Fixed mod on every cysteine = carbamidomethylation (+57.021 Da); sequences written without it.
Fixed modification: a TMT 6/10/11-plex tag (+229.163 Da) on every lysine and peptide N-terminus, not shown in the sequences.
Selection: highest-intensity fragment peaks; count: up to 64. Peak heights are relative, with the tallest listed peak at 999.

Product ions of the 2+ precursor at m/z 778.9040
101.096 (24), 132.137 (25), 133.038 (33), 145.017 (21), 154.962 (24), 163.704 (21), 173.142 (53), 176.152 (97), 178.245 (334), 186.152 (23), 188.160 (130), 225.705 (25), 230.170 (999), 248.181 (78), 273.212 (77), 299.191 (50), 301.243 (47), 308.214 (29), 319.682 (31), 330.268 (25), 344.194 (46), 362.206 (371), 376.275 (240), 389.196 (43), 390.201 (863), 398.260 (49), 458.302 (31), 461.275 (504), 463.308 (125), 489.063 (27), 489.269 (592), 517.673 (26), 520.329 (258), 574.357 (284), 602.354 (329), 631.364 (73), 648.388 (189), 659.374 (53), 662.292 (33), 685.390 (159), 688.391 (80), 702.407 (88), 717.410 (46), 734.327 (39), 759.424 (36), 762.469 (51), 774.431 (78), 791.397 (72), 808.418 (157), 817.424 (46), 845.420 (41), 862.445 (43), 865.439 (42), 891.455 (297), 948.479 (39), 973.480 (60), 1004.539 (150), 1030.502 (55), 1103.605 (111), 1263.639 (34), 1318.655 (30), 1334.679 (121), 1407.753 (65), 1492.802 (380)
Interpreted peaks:
mz,ion
376.275,y(1)
463.308,y(2)
520.329,y(3)
648.388,y(4)
808.418,y(5)
390.201,b(1)
489.269,b(2)
602.354,b(3)
631.364,y(4)-NH3
791.397,y(5)-NH3
891.455,y(6)-CH4SO
1004.539,y(7)-CH4SO
1103.605,y(8)-CH4SO
685.390,b(4)-CH4SO
845.420,b(5)-CH4SO
973.480,b(6)-CH4SO
1030.502,b(7)-CH4SO
362.206,a(1)
461.275,a(2)
574.357,a(3)
230.170,intact tag
ID: CVIM[+15.9949]CQGSK
Confidence: very strong
Modifications: oxidation on M4
Monoisotopic mass: 1555.7926 Da
Precursor mass error: +0.5 ppm
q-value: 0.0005
Organism: Homo sapiens
Neutral mass: 1555.793 Da
Order taken from the database: none

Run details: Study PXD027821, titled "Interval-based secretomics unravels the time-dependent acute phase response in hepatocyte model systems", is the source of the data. The sample material stems from Homo sapiens. Sample details: material: secretome (cell culture supernatant). For digestion, trypsin was used. MS instrument: Q Exactive.